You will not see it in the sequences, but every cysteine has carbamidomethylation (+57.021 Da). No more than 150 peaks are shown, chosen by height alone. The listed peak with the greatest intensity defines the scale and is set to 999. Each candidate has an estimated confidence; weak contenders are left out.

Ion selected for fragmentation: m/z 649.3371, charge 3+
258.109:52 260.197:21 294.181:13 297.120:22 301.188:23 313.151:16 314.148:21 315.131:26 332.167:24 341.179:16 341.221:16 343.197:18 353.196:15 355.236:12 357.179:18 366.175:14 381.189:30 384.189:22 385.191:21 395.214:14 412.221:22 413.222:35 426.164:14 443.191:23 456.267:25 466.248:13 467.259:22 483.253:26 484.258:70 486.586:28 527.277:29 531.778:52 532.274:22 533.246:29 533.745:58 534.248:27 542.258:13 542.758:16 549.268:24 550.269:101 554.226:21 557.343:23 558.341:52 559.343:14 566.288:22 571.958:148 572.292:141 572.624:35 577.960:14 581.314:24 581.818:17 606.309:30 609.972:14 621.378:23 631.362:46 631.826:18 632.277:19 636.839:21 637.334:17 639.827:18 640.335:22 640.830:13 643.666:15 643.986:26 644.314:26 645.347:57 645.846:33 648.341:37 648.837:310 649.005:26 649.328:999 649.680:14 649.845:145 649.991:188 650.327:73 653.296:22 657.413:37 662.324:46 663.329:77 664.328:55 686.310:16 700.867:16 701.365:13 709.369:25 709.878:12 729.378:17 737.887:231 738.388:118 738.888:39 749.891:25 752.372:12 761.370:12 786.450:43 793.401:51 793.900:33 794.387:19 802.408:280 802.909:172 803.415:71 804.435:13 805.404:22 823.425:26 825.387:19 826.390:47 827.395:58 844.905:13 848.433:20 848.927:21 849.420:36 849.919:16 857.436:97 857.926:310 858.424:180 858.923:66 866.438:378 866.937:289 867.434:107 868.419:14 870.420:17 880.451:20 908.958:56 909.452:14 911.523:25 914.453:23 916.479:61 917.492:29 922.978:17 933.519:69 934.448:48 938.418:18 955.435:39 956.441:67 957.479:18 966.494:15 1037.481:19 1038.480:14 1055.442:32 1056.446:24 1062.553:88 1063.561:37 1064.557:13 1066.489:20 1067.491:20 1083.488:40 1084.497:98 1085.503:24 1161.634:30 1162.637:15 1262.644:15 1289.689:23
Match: TLQEGQQVEFEVTRGPK (0.99)
Mods: none | Matched intensity: 44% | Bond coverage: 13 of 16 | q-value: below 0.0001 | From protein: Cold-shock protein CspB (cspB, Q1D1L2) | Position in protein: 40-56 | Species: Myxococcus xanthus | Precursor neutral mass: 1944.989 Da
Labelled peaks:
mz,ion
258.109,internal QE
297.120,internal QEG-H2O
301.188,y3
314.148,internal GQQ
315.131,internal QEG
343.197,b3
357.179,internal QVE
443.191,internal QEGQ
467.259,y8^2+
531.778,y9^2+
558.341,y5
559.343,y5 iso1
577.960,y15^3+
581.314,y10^2+
581.818,y10^2+ iso1
636.839,y11-NH3^2+
643.666,precursor-NH3^3+
645.347,y11^2+
645.846,y11^2+ iso1
657.413,y6
700.867,y12-NH3^2+
701.365,y12-NH3^2+ iso1
709.369,y12^2+
729.378,y13-NH3^2+
737.887,y13^2+
738.388,y13^2+ iso1
738.888,y13^2+ iso2
786.450,y7
793.401,y14-H2O^2+
793.900,y14-H2O^2+ iso1
802.408,y14^2+
802.909,y14^2+ iso1
803.415,y14^2+ iso2
823.425,b14^2+
857.436,y15-H2O^2+
857.926,y15-NH3^2+
858.424,y15-NH3^2+ iso1
858.923,y15-NH3^2+ iso2
866.438,y15^2+
866.937,y15^2+ iso1
867.434,y15^2+ iso2
914.453,y16-NH3^2+
916.479,y8-NH3
922.978,y16^2+
933.519,y8
1062.553,y9
1063.561,y9 iso1
1064.557,y9 iso2
1161.634,y10
1162.637,y10 iso1
1289.689,y11

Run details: Material from Myxococcus xanthus DK 1622 was analysed. Recorded for this sample: strain: DK1622 background; material: cells. Proteins were proteolysed with trypsin. Spectra were recorded on Orbitrap Exploris 480 using HCD fragmentation.